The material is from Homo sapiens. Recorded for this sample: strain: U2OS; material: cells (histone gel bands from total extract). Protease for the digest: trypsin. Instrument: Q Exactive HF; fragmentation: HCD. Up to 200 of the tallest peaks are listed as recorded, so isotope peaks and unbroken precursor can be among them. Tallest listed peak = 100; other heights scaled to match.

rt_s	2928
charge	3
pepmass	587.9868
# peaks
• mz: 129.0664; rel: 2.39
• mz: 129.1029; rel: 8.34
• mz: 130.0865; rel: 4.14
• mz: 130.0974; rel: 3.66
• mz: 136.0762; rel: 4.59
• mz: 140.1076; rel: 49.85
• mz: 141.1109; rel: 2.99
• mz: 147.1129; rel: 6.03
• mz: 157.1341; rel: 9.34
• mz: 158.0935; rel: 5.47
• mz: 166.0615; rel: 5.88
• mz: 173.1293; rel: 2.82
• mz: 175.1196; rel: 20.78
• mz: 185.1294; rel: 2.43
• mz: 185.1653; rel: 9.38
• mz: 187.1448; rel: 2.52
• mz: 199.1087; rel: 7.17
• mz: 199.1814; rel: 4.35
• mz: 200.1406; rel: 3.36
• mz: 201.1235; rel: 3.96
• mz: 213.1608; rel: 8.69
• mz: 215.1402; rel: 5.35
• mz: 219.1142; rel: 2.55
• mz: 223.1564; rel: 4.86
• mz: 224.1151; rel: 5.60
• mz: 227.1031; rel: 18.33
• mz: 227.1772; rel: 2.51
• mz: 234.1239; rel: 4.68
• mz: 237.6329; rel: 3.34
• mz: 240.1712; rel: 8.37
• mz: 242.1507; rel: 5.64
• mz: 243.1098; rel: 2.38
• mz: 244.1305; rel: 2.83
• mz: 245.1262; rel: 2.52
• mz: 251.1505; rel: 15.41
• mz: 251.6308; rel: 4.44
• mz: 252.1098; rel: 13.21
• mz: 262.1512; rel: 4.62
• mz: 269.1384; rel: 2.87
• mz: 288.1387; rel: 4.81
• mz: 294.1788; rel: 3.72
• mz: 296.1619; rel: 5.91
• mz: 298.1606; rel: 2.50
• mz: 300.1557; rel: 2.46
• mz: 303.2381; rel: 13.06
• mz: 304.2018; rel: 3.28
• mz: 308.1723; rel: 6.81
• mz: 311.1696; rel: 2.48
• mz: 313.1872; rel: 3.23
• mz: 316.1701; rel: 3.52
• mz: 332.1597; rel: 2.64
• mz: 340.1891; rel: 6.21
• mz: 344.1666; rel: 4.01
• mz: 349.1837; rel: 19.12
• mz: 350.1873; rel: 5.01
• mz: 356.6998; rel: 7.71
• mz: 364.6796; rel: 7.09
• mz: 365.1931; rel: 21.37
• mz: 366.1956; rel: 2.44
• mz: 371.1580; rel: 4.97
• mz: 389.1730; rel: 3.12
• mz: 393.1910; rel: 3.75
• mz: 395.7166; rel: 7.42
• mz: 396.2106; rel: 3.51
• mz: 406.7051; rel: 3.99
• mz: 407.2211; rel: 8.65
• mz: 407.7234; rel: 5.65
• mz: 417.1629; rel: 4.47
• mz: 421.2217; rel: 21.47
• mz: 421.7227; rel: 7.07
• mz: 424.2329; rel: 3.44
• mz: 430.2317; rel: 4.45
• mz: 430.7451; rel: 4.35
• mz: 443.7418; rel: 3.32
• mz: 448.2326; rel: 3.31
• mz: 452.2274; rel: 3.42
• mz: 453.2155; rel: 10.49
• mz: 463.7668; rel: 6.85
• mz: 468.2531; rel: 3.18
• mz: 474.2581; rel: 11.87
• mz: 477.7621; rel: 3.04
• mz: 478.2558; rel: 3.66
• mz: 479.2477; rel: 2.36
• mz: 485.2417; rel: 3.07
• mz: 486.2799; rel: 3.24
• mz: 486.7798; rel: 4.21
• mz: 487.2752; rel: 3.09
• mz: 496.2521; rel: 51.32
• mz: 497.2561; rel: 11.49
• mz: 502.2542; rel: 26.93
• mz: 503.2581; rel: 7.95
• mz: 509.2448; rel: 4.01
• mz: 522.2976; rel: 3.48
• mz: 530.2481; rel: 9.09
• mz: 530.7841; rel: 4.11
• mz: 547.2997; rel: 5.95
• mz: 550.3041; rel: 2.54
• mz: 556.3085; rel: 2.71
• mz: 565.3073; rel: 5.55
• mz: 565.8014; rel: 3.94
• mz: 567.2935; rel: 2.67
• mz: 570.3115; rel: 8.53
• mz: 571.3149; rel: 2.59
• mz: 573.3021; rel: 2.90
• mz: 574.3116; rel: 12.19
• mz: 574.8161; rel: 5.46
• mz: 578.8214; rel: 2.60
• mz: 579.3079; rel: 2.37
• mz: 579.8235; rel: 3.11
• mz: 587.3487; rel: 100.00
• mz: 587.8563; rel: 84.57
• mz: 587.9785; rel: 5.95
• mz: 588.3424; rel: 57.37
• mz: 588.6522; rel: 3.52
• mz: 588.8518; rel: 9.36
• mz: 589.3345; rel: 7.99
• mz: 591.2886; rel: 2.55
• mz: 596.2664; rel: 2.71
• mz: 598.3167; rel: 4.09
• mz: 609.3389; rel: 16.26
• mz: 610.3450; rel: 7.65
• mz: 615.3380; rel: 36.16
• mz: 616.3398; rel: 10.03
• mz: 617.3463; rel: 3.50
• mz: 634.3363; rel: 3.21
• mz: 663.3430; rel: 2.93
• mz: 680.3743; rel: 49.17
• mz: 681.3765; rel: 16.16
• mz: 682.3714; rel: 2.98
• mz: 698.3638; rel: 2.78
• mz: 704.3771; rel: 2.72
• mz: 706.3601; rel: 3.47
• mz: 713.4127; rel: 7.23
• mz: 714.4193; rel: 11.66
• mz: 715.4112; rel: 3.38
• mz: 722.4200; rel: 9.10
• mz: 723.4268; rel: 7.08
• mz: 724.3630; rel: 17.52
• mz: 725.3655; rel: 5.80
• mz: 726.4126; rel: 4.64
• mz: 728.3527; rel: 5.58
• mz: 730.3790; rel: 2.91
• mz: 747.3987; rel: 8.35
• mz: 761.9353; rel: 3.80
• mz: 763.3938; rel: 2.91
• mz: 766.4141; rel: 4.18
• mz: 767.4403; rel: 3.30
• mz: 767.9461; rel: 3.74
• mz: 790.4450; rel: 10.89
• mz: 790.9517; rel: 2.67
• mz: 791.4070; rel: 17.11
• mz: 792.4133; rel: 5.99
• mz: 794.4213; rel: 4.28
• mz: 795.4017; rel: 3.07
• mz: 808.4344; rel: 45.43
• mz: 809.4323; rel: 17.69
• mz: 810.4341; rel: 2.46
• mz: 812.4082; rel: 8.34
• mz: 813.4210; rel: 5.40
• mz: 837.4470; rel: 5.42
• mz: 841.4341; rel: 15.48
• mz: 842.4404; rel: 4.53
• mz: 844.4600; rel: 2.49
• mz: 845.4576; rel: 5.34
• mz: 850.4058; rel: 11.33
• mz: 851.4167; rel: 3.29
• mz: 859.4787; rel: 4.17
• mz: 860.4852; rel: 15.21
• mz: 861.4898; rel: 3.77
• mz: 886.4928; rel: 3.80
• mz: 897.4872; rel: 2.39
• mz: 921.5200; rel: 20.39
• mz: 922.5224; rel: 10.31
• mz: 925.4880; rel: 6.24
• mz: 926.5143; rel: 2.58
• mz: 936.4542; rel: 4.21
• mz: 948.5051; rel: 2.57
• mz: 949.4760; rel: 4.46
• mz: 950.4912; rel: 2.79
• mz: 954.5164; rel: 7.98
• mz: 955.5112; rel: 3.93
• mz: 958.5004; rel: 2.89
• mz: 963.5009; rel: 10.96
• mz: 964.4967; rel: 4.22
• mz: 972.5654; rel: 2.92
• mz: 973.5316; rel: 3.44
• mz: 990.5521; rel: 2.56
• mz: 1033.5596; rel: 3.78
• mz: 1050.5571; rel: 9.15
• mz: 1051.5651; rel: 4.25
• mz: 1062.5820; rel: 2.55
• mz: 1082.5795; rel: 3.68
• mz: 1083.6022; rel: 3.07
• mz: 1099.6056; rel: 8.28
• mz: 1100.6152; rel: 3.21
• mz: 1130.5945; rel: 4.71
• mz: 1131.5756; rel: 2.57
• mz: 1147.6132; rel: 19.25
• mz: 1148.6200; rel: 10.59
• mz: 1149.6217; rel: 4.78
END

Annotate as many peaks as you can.
y1 +R 175.12, y2 +S 262.15, y3 +S 349.18, y4 +F 496.25, y5 +K(prop) 680.37, y6 +Q 808.43, y7 +I 921.52, y8 +E 1050.56, y9 +P 1147.61, y9(2+) 574.31, b2 +IH 251.15, b3 +N 365.19, b4 +H 502.25, b4(2+) 251.63, b5 +L 615.34, b5(2+) 308.17, b6(2+) +P 356.70, b7 +E 841.43, b7(2+) 421.22, b8 +I 954.52, b8(2+) 477.76, b9 +Q 1082.58, b13(2+) 794.42, y1-17 158.09, y2-17 245.13, y3-17 332.16, y5-17 663.34, y6-17 791.41, y6-18(2+) 395.72, y6-17(2+) 396.21, y9-17 1130.59, y9-18(2+) 565.31, y9-17(2+) 565.80, y12-18(2+) 747.40, b5-17 598.32, a2 223.16, a4 474.26, internal PE-28 199.11, internal HN-28 224.12, internal PE 227.10, internal IQ 242.15, internal HN 252.11, internal QK(prop) 313.19, internal LPE 340.19, y3 M+1 350.19, b3 M+1 366.20, b7(2+) M+1 421.72, y4 M+1 497.26, b4 M+1 503.26, y9(2+) M+1 574.82, b5 M+1 616.34, b5 M+2 617.35, y5 M+1 681.38, y6-17 M+1 792.41, y6 M+1 809.43, y6 M+2 810.43, b7 M+1 842.44, y7 M+1 922.52, b8 M+1 955.51, y8 M+1 1051.57, y9 M+1 1148.62, y9 M+2 1149.62

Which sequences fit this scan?
IHNHLPEIQK(prop)FSSR (prob. 0.90)

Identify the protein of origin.
Mitochondrial inner membrane protein OXA1L (OXA1L, Q15070), residues 169 to 182.